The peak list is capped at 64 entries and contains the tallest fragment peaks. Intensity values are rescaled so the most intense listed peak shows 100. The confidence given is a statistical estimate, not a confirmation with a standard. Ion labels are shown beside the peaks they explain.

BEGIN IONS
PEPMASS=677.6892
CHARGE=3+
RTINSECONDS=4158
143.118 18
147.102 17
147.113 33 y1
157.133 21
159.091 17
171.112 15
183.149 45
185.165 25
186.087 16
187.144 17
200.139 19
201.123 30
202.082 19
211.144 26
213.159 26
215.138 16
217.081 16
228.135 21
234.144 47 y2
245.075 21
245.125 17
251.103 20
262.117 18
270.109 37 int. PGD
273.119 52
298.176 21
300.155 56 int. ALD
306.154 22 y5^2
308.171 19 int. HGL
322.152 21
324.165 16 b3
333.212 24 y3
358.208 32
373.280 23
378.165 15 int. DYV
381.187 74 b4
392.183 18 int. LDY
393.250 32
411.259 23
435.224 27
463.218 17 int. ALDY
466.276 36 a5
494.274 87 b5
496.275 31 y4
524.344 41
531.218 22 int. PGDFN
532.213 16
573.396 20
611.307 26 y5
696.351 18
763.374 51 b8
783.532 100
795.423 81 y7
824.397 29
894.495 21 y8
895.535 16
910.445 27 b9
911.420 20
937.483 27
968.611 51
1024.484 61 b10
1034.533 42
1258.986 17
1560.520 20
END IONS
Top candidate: SVHGLPGDFNLVALDYVSK (0.99)
PTMs: none
Molecular formula: C93H143N23O28
Monoisotopic mass: 2030.0473 Da
Precursor error: -0.7 ppm
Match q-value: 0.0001
Source protein: Pyruvate decarboxylase (MMYC01_204963, A0A175W4F2)
Location: 40-58
Organism: Madurella mycetomatis
Measured neutral mass: 2030.046 Da
Order not fixed by the main ion series: S1-H3, P6-D8, A13-L14

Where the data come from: Source organism: Madurella mycetomatis. Recorded for this sample: strain: MM55; material: mycelia; treatment: iron limitation; time: 7 days; medium: iron-deplete yeast nitrogen base with glucose and glutamine, pH 6.5; extract: SDS lysate, FASP tryptic digest. Cleavage enzyme: trypsin. Measured on Q Exactive (HCD).